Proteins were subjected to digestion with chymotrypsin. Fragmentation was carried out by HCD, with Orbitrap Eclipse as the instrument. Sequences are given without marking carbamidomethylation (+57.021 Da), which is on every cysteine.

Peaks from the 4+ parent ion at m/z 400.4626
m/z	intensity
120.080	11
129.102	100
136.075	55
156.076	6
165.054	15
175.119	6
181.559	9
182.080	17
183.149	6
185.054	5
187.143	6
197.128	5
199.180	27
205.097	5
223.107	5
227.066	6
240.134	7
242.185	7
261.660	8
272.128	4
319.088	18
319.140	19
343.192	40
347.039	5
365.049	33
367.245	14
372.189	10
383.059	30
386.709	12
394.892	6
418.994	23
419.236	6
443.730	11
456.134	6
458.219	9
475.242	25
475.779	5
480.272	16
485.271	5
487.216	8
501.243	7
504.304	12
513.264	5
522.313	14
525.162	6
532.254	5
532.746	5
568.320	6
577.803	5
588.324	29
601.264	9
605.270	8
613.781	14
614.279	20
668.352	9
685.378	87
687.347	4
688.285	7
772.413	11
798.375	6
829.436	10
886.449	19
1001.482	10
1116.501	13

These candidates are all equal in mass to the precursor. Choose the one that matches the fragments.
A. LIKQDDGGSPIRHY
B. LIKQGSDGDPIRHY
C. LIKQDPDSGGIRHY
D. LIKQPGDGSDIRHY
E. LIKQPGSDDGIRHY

A, sequence LIKQDDGGSPIRHY.

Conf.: almost certain, 99%
Ion assignments: immonium Y at 136.08; y1 at 182.08; a2 at 199.18; int(IK) at 242.19; y2 at 319.14; y5(2+) at 343.19; int(PIR) at 367.25; y13(4+) at 372.19; y6(2+) at 386.71; y8(2+) at 443.73; y12(3+) at 458.22; y3 at 475.24; int(IKQD) at 485.27; int(KQDD) at 487.22; y9(2+) at 501.24; int(PIRH) at 504.30; y4 at 588.32; y11-H2O(2+) at 613.78; y11-NH3(2+) at 614.28; y5-NH3 at 668.35; y5 at 685.38; y6 at 772.41; y7 at 829.44; y8 at 886.45; y9 at 1001.48; y10 at 1116.50